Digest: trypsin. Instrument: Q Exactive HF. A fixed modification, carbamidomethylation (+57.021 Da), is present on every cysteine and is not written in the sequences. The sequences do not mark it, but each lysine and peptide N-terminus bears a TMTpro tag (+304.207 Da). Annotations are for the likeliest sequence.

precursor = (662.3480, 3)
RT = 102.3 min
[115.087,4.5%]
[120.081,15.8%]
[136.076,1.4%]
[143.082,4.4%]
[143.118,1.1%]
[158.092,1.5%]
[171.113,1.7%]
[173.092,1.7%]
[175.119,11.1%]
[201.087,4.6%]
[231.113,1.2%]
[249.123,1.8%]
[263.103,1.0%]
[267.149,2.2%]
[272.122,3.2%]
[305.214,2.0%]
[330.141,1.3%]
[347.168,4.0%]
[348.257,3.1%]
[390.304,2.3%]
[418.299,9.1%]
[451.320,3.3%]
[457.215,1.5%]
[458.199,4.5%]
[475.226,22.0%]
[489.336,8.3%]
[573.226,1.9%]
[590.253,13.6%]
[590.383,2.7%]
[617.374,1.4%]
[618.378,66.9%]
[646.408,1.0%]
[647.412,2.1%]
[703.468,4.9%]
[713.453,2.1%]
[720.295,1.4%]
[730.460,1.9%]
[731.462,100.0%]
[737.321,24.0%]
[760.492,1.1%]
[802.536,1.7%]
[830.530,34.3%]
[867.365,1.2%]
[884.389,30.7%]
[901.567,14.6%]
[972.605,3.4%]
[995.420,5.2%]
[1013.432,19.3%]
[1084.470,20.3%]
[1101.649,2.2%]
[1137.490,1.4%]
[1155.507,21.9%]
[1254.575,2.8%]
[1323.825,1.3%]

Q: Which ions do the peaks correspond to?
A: 175.119 y1, 347.168 y3, 475.226 y4, 590.253 y5, 737.321 y6, 884.389 y7, 1013.432 y8, 1084.470 y9, 1155.507 y10, 1254.575 y11, 418.299 b1, 489.336 b2, 618.378 b3, 731.462 b4, 830.530 b5, 901.567 b6, 972.605 b7, 1101.649 b8, 158.092 y1-17, 330.141 y3-17, 457.215 y4-18, 458.199 y4-17, 573.226 y5-17, 720.295 y6-17, 867.365 y7-17, 995.420 y8-18, 1137.490 y10-18, 713.453 b4-18, 390.304 a1, 590.383 a3, 703.468 a4, 802.536 a5, 115.087 internal AA-28, 143.082 internal AA, 143.118 internal VA-28, 171.113 internal VA, 173.092 internal AE-28, 201.087 internal AE, 263.103 internal FD, 272.122 internal AAE, 120.081 Imm-F, 305.214 whole tag

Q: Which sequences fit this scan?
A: IAELVAAEFFDQGDR
P(correct): 99%